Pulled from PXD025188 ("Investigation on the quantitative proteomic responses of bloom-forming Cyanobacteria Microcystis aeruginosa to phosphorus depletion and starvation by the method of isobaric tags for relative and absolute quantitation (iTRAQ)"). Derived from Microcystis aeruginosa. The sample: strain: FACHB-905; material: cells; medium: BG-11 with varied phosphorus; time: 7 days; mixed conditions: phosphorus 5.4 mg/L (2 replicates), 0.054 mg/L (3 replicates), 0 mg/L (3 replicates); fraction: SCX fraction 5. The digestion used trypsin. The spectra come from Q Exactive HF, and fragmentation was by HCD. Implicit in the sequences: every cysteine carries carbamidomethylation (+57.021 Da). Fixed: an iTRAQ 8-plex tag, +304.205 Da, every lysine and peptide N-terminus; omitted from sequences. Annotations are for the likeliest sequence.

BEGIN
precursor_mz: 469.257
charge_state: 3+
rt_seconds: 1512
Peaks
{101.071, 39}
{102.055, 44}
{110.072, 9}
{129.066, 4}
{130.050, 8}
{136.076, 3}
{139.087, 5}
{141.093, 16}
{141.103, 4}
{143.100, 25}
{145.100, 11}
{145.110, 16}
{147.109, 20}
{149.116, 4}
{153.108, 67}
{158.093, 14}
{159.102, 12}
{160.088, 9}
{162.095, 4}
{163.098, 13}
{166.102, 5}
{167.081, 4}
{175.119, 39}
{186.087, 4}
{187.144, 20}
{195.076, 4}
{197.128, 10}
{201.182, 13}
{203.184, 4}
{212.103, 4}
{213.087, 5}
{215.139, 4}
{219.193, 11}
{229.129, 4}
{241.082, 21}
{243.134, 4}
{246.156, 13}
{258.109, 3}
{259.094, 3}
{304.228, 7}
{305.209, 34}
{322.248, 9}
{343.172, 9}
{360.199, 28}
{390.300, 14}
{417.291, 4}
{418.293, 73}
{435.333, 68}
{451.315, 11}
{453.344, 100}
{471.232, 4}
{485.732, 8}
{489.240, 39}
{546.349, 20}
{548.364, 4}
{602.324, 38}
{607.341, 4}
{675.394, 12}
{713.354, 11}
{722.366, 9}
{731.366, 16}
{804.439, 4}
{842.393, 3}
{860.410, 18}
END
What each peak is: 101.071 (Q immonium), 102.055 (E immonium), 158.093 (y1-NH3), 175.119 (y1), 229.129 (y2-NH3), 246.156 (y2), 305.209 (whole tag), 343.172 (y3-NH3), 360.199 (y3), 390.300 (a1), 418.293 (b1), 471.232 (y4-H2O), 485.732 (y8-H2O 2+), 489.240 (y4), 546.349 (b2), 602.324 (y5), 675.394 (b3), 713.354 (y6-H2O), 731.366 (y6), 804.439 (b4), 842.393 (y7-H2O), 860.410 (y7)
Top candidate: IQEELENAR
Estimated confidence: 99%
Mods: only the fixed ones; Theoretical neutral mass: 1404.7516 Da; Cleavages seen: 8 of 8; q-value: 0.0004; From protein: CP12 polypeptide (MAE_42295, B3DFA1)